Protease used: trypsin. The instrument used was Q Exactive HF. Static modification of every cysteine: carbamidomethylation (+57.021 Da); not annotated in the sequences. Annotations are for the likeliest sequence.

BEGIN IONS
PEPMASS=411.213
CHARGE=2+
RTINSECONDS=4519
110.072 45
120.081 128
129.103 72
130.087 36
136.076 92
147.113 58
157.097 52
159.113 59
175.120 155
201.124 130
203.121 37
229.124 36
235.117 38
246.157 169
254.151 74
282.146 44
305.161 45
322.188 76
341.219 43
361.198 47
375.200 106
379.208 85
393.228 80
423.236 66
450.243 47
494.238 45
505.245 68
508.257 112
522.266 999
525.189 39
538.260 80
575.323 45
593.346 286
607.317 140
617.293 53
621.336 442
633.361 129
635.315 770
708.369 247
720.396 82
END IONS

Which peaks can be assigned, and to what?
m/z 175.120: y_1 +R
m/z 246.157: y_2 +A
m/z 375.200: y_3 +E
m/z 522.266: y_4 +F
m/z 621.336: y_5 +V
m/z 708.369: y_6 +S
m/z 505.245: y_4-NH3
m/z 282.146: b_3-H2O
m/z 120.081: Imm-F

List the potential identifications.
[+42.0106]-ASVFEAR [0.99]

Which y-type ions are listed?
y1, y2, y3, y4, y5 and y6.

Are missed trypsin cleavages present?
No site was missed.

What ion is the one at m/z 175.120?
m/z 175.120 represents y_1, namely the last residue (R), charge 1+.